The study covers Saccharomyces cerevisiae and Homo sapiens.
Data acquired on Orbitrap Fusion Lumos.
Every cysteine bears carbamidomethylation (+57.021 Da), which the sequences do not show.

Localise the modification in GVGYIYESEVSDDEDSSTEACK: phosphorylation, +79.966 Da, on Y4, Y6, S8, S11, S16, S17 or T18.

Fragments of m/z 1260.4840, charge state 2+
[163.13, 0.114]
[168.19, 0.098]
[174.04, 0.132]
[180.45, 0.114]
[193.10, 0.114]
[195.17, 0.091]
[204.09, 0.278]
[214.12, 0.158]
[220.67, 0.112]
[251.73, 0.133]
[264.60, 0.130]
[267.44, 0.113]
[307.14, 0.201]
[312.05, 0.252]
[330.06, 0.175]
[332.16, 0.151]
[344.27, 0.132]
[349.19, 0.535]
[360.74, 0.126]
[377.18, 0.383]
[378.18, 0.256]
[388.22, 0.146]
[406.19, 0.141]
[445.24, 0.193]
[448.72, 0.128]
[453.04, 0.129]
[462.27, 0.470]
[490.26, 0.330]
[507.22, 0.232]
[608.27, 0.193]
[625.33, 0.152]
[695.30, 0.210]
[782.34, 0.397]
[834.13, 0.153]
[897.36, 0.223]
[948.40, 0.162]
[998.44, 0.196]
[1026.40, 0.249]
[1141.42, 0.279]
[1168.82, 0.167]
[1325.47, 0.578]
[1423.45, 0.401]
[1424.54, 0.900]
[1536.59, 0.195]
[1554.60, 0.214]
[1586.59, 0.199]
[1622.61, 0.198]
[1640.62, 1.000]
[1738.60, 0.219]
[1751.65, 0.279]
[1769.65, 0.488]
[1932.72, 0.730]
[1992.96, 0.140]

The modification is on S11: GVGYIYESEVS(+79.97)DDEDSSTEACK. Take b9 at 998.44 and y12 at 1423.45: this evidence fits S11 and not S8. b9 at 998.44 and y12 at 1423.45 can be explained by S11 but not by Y6. Evidence: y7 at 782.34, y9 at 1026.40 and y10 at 1141.42. Fits S11. Does not fit S16.

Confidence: 99%
Assignments:
b3	214.12
y2	307.14
a4	349.19
b4	377.18
y3	378.18
internal-IYE	406.19
a5	462.27
b5	490.26
y4	507.22
y5	608.27
y6	695.30
y7	782.34
y8	897.36
b9	998.44
y9	1026.40
y10	1141.42
y12-H3PO4	1325.47
y12	1423.45
y13-H3PO4	1424.54
y16-H3PO4	1769.65
y17-H3PO4	1932.72